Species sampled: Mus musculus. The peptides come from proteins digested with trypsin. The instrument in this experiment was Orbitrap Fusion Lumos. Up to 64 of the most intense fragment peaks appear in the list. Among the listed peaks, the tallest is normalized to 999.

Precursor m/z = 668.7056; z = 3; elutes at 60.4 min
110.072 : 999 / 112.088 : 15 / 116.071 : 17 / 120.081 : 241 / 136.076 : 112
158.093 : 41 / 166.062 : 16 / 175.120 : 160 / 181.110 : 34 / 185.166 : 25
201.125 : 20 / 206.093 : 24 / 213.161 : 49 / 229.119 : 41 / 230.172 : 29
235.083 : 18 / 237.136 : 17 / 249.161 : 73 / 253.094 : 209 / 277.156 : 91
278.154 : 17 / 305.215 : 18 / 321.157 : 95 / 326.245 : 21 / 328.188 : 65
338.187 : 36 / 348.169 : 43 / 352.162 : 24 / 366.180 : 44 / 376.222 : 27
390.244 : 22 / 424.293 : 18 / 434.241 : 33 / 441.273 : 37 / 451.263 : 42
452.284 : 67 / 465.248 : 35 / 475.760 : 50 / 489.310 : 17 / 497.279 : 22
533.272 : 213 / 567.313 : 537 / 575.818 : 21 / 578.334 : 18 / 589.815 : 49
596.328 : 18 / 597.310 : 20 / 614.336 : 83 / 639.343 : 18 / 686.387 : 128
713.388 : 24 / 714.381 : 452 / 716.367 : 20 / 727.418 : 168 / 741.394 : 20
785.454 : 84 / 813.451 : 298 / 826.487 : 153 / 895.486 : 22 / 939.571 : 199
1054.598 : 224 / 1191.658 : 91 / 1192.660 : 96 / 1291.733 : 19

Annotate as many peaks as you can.
175.120 (y1 +R); 338.187 (y2 +Y); 614.336 (y4 +YL); 727.418 (y5 +L); 826.487 (y6 +V); 939.571 (y7 +L); 1054.598 (y8 +D); 1191.658 (y9 +H); 596.328 (y9²⁺); 452.284 (b1 +[TMTpro]-F); 567.313 (b2 +D); 714.381 (b3 +F); 813.451 (b4 +V); 475.760 (b5²⁺ +H); 533.272 (b6²⁺ +D); 589.815 (b7²⁺ +L); 639.343 (b8²⁺ +V); 158.093 (y1-NH3); 321.157 (y2-NH3); 434.241 (y3-NH3); 597.310 (y4-NH3); 424.293 (a1); 686.387 (a3); 785.454 (a4); 185.166 (internal LV-CO); 201.125 (internal DL-CO); 213.161 (internal LV); 229.119 (internal DL); 237.136 (internal VH); 249.161 (internal LY-CO); 253.094 (internal HD); 277.156 (internal LY); 326.245 (internal LVL); 328.188 (internal DLV); 352.162 (internal VHD); 366.180 (internal HDL); 441.273 (internal DLVL); 465.248 (internal VHDL); 489.310 (internal LVLY); 110.072 (imm. H); 112.088 (imm. R-NH3); 120.081 (imm. F); 136.076 (imm. Y); 305.215 (intact tag); 1192.660 (y9+i)

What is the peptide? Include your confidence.
[TMTpro]-FDFVHDLVLYLYR
Confidence: 99%

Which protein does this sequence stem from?
Clathrin heavy chain 1 (Cltc, Q68FD5), residues 781 to 793; number of other genes with the same peptide: 1.

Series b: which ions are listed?
b1, b2, b3, b4, b5, b6, b7 and b8.

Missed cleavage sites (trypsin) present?
Missed sites: 0.

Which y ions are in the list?
y1, y2, y4, y5, y6, y7, y8 and y9.